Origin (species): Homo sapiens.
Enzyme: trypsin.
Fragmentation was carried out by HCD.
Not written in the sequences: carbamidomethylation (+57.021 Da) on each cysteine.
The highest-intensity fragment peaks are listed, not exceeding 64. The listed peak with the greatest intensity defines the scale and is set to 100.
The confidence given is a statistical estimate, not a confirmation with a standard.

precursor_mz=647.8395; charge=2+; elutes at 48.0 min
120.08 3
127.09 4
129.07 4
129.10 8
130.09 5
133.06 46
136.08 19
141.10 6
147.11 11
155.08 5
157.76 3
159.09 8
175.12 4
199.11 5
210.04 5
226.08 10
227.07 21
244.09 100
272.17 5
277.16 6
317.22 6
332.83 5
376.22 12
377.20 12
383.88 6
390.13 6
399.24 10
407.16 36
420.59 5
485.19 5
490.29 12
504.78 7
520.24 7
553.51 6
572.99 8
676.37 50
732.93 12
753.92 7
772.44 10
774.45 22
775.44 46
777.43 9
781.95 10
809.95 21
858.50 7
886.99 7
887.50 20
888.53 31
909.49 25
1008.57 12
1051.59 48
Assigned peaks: 129.10 [y1-H2O+], 130.09 [y1-NH3+], 136.08 [Y immonium], 147.11 [y1+], 159.09 [W immonium], 226.08 [b2-H2O+], 227.07 [b2-NH3+], 244.09 [b2+], 277.16 [internal YL], 377.20 [y3+], 390.13 [b3-NH3+], 399.24 [internal LVW], 407.16 [b3+], 490.29 [y4+], 520.24 [b4+], 676.37 [y5+], 775.44 [y6+], 888.53 [y7+], 1051.59 [y8+]
Ranking:
- DQYLVWLTQ(deam)K (99%)
Modifications: deamidation on Q9
Explained intensity: 59%
Bond coverage: 7 of 9
Source protein: Phosphatidylinositol 3-kinase regulatory subunit beta (PIK3R2, O00459)
Residues: 575-584
Species: Homo sapiens
Measured neutral mass: 1293.664 Da
Stretches of unproven order: D1-Q2, T8-Q9